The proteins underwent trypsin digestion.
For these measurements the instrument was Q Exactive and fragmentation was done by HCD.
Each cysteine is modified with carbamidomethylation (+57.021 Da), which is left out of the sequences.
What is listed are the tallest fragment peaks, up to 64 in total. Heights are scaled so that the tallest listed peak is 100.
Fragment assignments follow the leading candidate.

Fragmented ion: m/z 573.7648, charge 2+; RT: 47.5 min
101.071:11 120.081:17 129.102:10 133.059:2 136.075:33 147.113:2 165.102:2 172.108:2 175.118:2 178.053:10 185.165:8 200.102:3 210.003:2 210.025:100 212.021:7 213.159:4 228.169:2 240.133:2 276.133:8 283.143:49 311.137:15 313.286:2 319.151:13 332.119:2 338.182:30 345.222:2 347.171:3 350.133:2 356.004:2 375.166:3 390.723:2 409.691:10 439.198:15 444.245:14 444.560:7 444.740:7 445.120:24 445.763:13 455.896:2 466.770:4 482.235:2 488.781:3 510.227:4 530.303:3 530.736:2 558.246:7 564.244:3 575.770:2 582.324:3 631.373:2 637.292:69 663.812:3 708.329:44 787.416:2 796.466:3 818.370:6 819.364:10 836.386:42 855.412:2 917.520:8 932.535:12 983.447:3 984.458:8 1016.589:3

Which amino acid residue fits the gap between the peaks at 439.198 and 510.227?
The gap is 71.029, which matches alanine (A), residue mass 71.037.

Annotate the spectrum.
y(1) +R 175.118; y(2) +Y 338.182; y(5) +PSD 637.292; y(5) 2+ 319.151; y(6) +A 708.329; y(7) +Q 836.386; y(8) +F 983.447; b(2) +YF 311.137; b(3) +Q 439.198; b(4) +A 510.227; y(7)-H2O 818.370; y(7)-NH3 819.364; y(7)-H2O 2+ 409.691; a(2) 283.143; a(4) 482.235; internal-QA-CO 172.108; internal-QA 200.102; internal-FQ 276.133; internal-FQA 347.171; Q immonium 101.071; F immonium 120.081; Y immonium 136.075

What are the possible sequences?
YFQAPSDYR, probability 99%

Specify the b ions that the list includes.
b2, b3 and b4.